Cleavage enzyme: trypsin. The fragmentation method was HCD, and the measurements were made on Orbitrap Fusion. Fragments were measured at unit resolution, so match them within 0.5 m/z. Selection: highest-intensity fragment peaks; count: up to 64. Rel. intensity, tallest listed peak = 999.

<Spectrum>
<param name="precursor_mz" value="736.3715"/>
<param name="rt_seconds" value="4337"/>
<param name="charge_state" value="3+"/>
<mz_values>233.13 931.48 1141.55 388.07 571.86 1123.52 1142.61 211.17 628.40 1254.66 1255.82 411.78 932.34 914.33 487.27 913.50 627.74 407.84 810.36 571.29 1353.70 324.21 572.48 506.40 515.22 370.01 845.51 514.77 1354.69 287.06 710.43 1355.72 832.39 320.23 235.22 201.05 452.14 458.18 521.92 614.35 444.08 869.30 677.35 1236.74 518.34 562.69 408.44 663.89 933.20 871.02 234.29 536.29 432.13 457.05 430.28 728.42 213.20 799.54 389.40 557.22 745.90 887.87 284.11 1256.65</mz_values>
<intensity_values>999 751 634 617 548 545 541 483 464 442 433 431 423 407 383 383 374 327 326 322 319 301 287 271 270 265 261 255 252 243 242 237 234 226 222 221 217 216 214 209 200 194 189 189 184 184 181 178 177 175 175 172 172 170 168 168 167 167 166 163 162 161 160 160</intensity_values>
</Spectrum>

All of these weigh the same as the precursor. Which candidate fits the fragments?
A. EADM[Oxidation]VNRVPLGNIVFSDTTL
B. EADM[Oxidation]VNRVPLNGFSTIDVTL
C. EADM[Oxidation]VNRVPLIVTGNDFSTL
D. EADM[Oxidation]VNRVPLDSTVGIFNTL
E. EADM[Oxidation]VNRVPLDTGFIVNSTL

The answer is EADM[Oxidation]VNRVPLIVTGNDFSTL, option C.

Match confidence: high, 99%
Peak identities:
201.05 b(2)
233.13 y(2)
320.23 y(3)
515.22 b(9)^2
571.29 b(10)^2
627.74 b(11)^2
677.35 b(12)^2
832.39 b(7)
871.02 b(16)^2
931.48 b(8)
932.34 b(8) M+1
1123.52 b(10)-H2O
1141.55 b(10)
1142.61 b(10) M+1
1254.66 b(11)
1255.82 b(11) M+1
1353.70 b(12)
1354.69 b(12) M+1